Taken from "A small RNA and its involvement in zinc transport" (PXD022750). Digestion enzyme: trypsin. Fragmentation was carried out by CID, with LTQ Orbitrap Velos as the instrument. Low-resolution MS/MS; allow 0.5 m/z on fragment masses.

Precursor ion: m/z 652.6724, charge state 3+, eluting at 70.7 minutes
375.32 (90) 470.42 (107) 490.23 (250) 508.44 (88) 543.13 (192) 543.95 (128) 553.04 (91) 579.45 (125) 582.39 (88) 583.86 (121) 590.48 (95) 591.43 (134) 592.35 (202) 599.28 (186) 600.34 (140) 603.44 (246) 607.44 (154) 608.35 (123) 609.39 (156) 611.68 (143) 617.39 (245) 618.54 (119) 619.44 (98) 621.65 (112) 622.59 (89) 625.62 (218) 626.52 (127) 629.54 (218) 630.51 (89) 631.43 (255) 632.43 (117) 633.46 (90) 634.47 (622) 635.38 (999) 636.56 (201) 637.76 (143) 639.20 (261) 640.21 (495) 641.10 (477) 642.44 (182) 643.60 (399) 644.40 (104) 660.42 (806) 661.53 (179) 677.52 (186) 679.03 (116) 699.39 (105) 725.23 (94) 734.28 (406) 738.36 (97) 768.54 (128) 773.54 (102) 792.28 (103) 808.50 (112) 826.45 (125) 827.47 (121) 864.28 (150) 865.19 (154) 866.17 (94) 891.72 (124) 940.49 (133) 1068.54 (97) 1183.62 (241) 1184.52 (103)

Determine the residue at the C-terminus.
Arginine, i.e. R.

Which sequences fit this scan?
- DLGANEVQLDQIGIDVTR 99%

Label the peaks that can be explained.
375.32 y3 | 490.23 y4 | 582.39 b6-H2O | 592.35 b11²⁺ | 603.44 y5 | 629.54 y11²⁺ | 640.21 b12-H2O²⁺ | 642.44 y6-H2O | 660.42 y6 | 661.53 y6 M+1 | 677.52 b13²⁺ | 679.03 y12²⁺ | 699.39 b7 | 734.28 b14²⁺ | 773.54 y7 | 891.72 b17²⁺ | 940.49 b9 | 1183.62 b11 | 1184.52 b11 M+1